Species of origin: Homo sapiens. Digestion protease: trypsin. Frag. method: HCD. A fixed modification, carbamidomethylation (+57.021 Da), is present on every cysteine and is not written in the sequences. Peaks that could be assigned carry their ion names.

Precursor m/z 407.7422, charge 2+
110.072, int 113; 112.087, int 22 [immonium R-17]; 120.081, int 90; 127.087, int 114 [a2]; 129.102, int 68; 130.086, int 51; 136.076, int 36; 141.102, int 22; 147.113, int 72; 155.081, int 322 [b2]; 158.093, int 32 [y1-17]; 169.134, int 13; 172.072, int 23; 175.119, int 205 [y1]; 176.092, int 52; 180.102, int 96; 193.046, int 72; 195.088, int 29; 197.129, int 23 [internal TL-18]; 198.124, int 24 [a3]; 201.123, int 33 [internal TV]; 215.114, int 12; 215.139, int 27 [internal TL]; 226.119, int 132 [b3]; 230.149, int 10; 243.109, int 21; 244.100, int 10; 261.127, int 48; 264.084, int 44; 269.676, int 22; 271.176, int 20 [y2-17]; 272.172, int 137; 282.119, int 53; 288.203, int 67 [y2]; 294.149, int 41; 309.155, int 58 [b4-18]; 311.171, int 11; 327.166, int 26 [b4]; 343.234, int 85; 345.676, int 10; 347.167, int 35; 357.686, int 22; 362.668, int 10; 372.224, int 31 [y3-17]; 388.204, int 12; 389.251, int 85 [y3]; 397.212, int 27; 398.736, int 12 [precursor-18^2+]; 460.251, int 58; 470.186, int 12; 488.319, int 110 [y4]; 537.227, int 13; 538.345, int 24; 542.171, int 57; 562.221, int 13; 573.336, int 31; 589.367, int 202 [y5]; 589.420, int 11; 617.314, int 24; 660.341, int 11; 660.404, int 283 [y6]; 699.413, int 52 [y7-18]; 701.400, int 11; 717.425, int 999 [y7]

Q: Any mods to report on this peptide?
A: No, none.

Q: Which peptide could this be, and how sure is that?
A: PGATVTLR
How sure: 99%

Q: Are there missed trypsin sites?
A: Zero.

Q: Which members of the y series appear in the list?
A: y1, y2, y3, y4, y5, y6 and y7.